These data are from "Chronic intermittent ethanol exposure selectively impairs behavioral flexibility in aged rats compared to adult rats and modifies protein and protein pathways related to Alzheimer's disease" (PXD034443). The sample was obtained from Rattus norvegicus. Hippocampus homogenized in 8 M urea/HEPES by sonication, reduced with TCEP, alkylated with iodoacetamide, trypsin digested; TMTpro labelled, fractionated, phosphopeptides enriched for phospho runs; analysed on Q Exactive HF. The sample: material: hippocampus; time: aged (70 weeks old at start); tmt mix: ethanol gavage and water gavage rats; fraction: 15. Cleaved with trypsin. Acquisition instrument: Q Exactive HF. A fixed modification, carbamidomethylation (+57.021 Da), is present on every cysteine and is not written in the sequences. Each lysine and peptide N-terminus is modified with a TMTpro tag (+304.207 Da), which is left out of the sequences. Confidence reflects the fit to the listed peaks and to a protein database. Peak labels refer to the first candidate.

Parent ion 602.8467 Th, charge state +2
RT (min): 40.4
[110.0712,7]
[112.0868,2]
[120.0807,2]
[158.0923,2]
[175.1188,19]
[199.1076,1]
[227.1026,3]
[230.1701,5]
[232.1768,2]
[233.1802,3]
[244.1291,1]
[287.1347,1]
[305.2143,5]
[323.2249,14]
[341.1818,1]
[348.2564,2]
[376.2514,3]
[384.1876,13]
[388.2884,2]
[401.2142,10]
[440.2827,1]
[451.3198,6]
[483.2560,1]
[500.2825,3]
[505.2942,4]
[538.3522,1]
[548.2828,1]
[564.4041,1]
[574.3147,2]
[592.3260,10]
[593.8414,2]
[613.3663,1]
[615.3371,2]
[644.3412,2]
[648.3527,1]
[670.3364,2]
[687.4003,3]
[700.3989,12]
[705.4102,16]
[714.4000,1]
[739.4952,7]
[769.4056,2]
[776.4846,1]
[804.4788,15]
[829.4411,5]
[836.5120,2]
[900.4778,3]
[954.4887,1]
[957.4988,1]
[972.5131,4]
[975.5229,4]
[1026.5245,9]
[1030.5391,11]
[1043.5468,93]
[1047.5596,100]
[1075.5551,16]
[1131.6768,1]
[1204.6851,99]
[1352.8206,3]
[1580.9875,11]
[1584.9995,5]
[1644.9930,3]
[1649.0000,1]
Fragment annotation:
- y1, 175.1188
- y3, 401.2142
- y4, 500.2825
- y5, 613.3663
- y6, 700.3989
- y7, 829.4411
- b1, 376.2514
- b2, 505.2942
- b3, 592.3260
- b4, 705.4102
- b5, 804.4788
- y1-NH3, 158.0923
- y2-NH3, 287.1347
- y3-NH3, 384.1876
- y4-NH3, 483.2560
- b3-H2O, 574.3147
- b4-H2O, 687.4003
- a1, 348.2564
- a5, 776.4846
- prec-H2O 2+, 593.8414
- prec, 1204.6851
- imm(R-NH3), 112.0868
- tag ion, 305.2143
Peptide: AESIVPER
How sure: almost certain
Molecular formula: C46[13C]7H90N12[15N]2O17; Monoisotopic mass: 1203.6784 Da; Mass error: +0.4 ppm; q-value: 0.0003; Protein match: Diphosphomevalonate decarboxylase (Mvd, Q62967); Observed mass: 1203.679 Da